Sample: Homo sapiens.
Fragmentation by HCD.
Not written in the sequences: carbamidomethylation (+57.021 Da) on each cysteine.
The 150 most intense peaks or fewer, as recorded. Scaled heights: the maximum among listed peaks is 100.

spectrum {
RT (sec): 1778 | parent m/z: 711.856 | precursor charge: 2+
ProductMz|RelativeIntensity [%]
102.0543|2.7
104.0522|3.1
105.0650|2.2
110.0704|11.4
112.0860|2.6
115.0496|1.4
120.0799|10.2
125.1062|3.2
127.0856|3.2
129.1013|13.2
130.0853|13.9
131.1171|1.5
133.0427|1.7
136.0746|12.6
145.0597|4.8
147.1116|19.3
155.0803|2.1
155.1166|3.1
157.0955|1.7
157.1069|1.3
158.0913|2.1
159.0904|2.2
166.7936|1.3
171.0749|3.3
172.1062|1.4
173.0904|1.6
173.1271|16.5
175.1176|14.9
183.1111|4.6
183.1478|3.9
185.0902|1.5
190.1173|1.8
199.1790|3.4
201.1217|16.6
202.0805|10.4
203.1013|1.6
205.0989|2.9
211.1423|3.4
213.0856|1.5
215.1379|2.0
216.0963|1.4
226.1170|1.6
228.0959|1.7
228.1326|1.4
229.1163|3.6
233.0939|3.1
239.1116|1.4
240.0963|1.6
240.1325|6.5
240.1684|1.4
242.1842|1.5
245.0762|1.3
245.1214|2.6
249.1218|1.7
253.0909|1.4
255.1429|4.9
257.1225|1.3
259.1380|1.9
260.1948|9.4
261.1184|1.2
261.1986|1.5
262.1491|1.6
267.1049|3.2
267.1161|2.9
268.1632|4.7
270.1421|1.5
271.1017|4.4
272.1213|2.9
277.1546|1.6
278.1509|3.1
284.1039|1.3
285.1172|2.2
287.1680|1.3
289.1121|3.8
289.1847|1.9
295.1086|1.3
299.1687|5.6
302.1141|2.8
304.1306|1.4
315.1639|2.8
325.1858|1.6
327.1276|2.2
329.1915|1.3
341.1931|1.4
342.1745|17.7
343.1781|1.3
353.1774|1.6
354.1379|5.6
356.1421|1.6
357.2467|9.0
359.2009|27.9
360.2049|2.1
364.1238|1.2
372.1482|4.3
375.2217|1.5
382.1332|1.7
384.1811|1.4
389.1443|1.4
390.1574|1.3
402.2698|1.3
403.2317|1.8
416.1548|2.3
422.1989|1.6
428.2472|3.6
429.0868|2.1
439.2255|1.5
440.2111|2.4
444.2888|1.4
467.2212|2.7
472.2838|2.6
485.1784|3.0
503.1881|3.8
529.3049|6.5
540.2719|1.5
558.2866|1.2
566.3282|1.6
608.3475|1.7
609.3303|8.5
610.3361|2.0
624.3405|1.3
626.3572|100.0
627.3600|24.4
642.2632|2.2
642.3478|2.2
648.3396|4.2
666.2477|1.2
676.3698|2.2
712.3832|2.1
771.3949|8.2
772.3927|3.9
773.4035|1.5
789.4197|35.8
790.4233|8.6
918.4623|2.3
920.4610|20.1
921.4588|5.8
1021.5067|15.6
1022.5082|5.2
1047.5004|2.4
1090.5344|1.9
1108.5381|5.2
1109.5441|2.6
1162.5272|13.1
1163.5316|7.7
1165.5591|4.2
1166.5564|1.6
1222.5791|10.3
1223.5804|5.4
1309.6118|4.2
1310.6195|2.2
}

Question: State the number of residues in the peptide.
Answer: 14 residues.

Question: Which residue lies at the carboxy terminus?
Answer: R, that is, arginine.

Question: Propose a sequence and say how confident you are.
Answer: LSGGSTMYPGLPSR (99%)

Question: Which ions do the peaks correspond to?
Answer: 104.05 = imm M, 112.09 = imm R-17, 115.05 = int. GG, 127.09 = int. PG-28, 136.07 = imm Y, 145.06 = int. SG, 155.08 = int. PG, 157.10 = int. PS-28, 157.11 = y1-18, 158.09 = y1-17, 173.13 = a2, 175.12 = y1, 183.11 = b2-18, 183.15 = int. LP-28, 185.09 = int. PS, 201.12 = b2, 202.08 = int. SGG, 205.10 = int. TM-28, 211.14 = int. LP, 233.09 = int. TM, 240.13 = b3-18, 245.12 = y2-17, 262.15 = y2, 267.12 = int. MY-28, 268.16 = int. PGL, 287.17 = a4, 289.11 = int. SGGS, 295.11 = int. MY, 315.16 = b4, 341.19 = y3-18, 342.17 = y3-17, 343.18 = y3-17 isotope, 359.20 = y3, 360.20 = y3 isotope, 384.18 = b5-18, 472.28 = y4, 529.30 = y5, 608.35 = y6-18, 609.33 = y6-17, 610.34 = y6-17 isotope, 626.36 = y6, 627.36 = y6 isotope, 789.42 = y7, 790.42 = y7 isotope, 920.46 = y8, 921.46 = y8 isotope, 1021.51 = y9, 1022.51 = y9 isotope, 1090.53 = y10-18, 1108.54 = y10, 1109.54 = y10 isotope, 1165.56 = y11, 1166.56 = y11 isotope, 1222.58 = y12, 1223.58 = y12 isotope, 1309.61 = y13, 1310.62 = y13 isotope

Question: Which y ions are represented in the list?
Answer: y1, y2, y3, y4, y5, y6, y7, y8, y9, y10, y11, y12 and y13.

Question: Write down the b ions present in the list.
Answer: b2 and b4.

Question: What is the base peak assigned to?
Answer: Assignment for m/z 626.3572: y6, i.e. the last 6 residues (PGLPSR), charge 1+.